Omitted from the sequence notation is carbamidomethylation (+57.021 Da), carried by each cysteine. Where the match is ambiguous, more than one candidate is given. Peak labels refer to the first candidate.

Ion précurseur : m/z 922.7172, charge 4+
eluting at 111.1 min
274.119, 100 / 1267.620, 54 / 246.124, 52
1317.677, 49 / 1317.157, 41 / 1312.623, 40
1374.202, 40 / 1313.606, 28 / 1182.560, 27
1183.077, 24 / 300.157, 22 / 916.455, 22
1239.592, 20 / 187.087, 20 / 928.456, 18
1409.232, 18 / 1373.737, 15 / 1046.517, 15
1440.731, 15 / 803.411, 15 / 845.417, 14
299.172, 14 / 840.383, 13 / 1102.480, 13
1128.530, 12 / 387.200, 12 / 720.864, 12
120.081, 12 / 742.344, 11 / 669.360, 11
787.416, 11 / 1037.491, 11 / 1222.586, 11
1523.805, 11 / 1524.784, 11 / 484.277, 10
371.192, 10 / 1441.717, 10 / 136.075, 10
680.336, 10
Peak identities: {"y7": 840.383, "y9": 1102.480, "y11": 1312.623, "y12": 1440.731, "y12++": 720.864, "y20++": 1182.560, "y22++": 1267.620, "y22+++": 845.417, "y23++": 1317.157, "y25++": 1409.232, "b2": 274.119, "b3": 387.200, "y17-NH3++": 1037.491, "a2": 246.124, "int LGQ": 299.172, "int ADL": 300.157, "int ADLA": 371.192, "Imm-F": 120.081, "Imm-Y": 136.075}
What it could be:
* SWLGQADLALVGLSADHVWLDKPLFDQAESSYR: 90%
Mods: none; Formula: C168H251N43O51; Precursor mass error: +0.8 ppm; Neutral mass: 3686.840 Da; Order not shown by the fragments: S1-W2, G4-L8, A9-L10, G12-L13, S14-D21, P23-L24, F25-D26, Q27-R33

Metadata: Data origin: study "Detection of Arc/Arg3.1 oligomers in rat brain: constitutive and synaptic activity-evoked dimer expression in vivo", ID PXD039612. The sample originates from Rattus norvegicus. Digestion enzyme: trypsin. Spectra were recorded on Orbitrap Exploris 480 using HCD fragmentation.